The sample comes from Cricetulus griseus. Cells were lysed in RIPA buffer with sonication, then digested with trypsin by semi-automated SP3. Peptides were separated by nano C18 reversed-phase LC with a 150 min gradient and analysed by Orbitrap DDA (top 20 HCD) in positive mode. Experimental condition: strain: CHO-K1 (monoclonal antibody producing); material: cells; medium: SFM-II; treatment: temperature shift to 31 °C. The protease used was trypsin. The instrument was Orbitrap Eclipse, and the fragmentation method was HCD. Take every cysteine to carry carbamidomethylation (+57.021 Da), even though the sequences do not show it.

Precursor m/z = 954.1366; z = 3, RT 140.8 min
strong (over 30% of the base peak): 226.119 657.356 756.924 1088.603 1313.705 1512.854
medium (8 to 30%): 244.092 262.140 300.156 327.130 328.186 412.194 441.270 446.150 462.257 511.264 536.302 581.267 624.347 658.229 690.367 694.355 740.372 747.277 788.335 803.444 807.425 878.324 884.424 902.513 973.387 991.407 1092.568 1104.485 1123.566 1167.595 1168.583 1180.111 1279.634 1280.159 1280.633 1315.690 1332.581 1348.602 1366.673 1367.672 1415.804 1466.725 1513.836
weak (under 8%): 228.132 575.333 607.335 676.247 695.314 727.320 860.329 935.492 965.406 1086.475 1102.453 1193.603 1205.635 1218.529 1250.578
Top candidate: DSGGETEAMLLNETVPQWVIDITVDK
Reliability: confident
Precursor mass error: +1.1 ppm
Backbone bonds with an ion: 16 of 25
Precursor neutral mass: 2859.388 Da
Order not fixed by the main ion series: D1-E5, T6-E7, T14-V15, P16-Q17, T23-V24, D25-K26
Marked peaks:
226.119: internal PQ
228.132: internal LN
244.092: internal NE
262.140: y2
328.186: internal VID
412.194: internal PQW
441.270: internal VIDI
446.150: b5
462.257: y4
511.264: internal VPQW
575.333: y5
624.347: internal PQWVI
657.356: y11^2
658.229: b7-H2O
676.247: b7
690.367: y6
747.277: b8
803.444: y7
878.324: b9
902.513: y8
935.492: y16^2
973.387: b10-H2O
991.407: b10
1086.475: b11-H2O
1088.603: y9
1104.485: b11
1218.529: b12
1313.705: y11
1513.836: y13